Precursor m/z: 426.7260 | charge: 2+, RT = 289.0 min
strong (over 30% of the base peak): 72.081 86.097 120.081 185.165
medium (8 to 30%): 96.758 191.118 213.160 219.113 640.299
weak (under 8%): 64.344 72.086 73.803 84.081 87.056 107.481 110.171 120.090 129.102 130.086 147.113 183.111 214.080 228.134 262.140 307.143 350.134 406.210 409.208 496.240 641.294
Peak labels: 147.113 = y1 +K | 262.140 = y2 +D | 409.208 = y3 +F | 496.240 = y4 +S | 640.299 = y6 +GS | 213.160 = b2 +VL | 129.102 = y1-H2O | 130.086 = y1-NH3 | 185.165 = a2 | 350.134 = int. SFD | 72.081 = imm(V) | 84.081 = imm(K-NH3) | 86.097 = imm(L/I) | 120.081 = imm(F)
Proposed peptide: VLGSSFDK (95%); or VIGSSFDK (5%)
PTMs: none | Chemical formula: C38H61N9O13 | Calculated monoisotopic mass: 851.4389 Da | Explained intensity: 83% | Observed mass: 851.437 Da

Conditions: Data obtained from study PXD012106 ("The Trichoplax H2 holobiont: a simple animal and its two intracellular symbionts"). Sample: Trichoplax sp. H2. Sample details: material: whole animals. Digest: trypsin. Acquisition: HCD on Q Exactive.